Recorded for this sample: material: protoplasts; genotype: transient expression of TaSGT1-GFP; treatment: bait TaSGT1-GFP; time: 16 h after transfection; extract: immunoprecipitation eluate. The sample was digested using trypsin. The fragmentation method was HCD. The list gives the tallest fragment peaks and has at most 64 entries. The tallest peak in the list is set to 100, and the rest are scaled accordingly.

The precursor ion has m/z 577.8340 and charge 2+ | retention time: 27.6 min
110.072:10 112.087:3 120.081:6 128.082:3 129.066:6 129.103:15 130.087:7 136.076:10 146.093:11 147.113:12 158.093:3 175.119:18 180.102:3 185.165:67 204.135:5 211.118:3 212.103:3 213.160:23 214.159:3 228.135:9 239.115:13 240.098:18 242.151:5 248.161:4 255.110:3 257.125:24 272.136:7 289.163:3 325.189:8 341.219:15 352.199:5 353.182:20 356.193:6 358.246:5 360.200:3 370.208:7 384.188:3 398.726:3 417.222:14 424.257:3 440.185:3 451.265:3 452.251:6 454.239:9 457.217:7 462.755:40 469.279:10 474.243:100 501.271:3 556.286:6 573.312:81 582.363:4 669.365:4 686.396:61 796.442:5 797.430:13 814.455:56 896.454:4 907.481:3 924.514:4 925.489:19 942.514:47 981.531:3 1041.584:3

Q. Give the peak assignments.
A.
- 175.12: y1 +R
- 289.16: y2 +N
- 360.20: y3 +A
- 417.22: y4 +G
- 474.24: y5 +G
- 573.31: y6 +V
- 686.40: y7 +L
- 814.46: y8 +Q
- 942.51: y9 +Q
- 1041.58: y10 +V
- 213.16: b2 +LV
- 341.22: b3 +Q
- 469.28: b4 +Q
- 582.36: b5 +L
- 158.09: y1-NH3
- 272.14: y2-NH3
- 457.22: y5-NH3
- 556.29: y6-NH3
- 669.37: y7-NH3
- 797.43: y8-NH3
- 925.49: y9-NH3
- 451.27: b4-H2O
- 452.25: b4-NH3
- 185.17: a2
- 129.07: int. GA
- 228.14: int. VQ
- 242.15: int. QL
- 257.13: int. QQ
- 356.19: int. VQQ
- 370.21: int. QQL
- 112.09: immonium R-NH3

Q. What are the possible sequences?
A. LVQQLVGGANR 0.99

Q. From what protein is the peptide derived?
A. RNA helicase (CFC21_088517, A0A9R1IJR8), residues 268 to 278; the same sequence is also encoded elsewhere (other genes: 2).

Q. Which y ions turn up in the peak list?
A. y1, y2, y3, y4, y5, y6, y7, y8, y9 and y10.

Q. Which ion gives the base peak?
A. You are looking at y5 at m/z 474.243, which corresponds to the last 5 residues (GGANR), charge 1+.

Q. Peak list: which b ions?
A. b2, b3, b4 and b5.